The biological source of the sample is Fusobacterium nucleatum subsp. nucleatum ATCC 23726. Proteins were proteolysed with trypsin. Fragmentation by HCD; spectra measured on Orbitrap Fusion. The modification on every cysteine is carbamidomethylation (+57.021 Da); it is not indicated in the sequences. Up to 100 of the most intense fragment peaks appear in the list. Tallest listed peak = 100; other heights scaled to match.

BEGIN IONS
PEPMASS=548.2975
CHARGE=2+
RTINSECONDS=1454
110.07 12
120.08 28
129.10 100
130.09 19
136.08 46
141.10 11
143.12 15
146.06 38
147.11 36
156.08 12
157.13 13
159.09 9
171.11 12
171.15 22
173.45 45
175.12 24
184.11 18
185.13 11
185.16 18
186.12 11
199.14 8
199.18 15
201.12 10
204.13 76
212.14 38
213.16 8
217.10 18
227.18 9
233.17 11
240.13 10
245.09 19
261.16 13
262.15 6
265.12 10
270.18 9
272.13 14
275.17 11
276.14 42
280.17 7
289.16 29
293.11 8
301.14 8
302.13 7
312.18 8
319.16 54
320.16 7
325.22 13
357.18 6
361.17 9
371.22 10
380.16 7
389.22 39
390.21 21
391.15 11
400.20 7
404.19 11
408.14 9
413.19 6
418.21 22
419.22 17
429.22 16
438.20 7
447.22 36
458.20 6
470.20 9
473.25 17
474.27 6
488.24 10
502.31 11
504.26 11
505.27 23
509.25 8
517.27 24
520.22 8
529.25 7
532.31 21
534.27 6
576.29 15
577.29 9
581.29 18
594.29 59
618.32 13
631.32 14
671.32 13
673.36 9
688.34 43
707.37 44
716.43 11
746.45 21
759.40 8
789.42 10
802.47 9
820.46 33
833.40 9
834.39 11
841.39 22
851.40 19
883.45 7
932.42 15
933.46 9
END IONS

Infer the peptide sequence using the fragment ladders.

Given a precursor m/z of 548.2975 and a charge of 2+, the neutral mass equals 1094.580 Da.

y fragments, read from the C-terminus, starting with one water and one proton (19.018):
y1 147.11: +128.09 = K
y2 204.13: +57.02 = G
y3 319.16: +115.03 = maybe D
y? 447.22: +128.06 = perhaps Q, or A + G (order unknown)
y? 594.29: +147.07 = F
y? 707.37: +113.08 = L/I
y? 820.46: +113.09 = L/I
From the last y ion to the intact peptide (MH+): 275.13 = perhaps F + Q, or K + M(+15.99) (order unknown)

b ions, from the N-terminus, starting at a proton (1.007):
b2 276.14: +275.13 = perhaps F + Q, or K + M(+15.99) (order unknown)
b3 389.22: +113.08 = L/I
b4 502.31: +113.09 = L/I

The steps fix [275.13]LLF[128.06][115.03]GK, where a mass stands for residues that they leave open. I and L are not distinguished.

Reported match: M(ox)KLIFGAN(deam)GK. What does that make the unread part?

M(ox)K weighs 275.130, for the gap of 275.13.
GA weighs 128.059, for the gap of 128.06.
N(deam) weighs 115.027, for the gap of 115.03.
Peptide mass: 1094.579 Da (calculated).

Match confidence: 99%
Marked peaks:
mz,ion
129.10,y1-H2O
204.13,y2
594.29,y6
319.16,y3
707.37,y7
276.14,b2
389.22,b3
212.14,b2-CH4SO
147.11,y1
447.22,y5
820.46,y8
120.08,Imm-F
130.09,y1-NH3
325.22,b3-CH4SO
502.31,b4
186.12,y2-H2O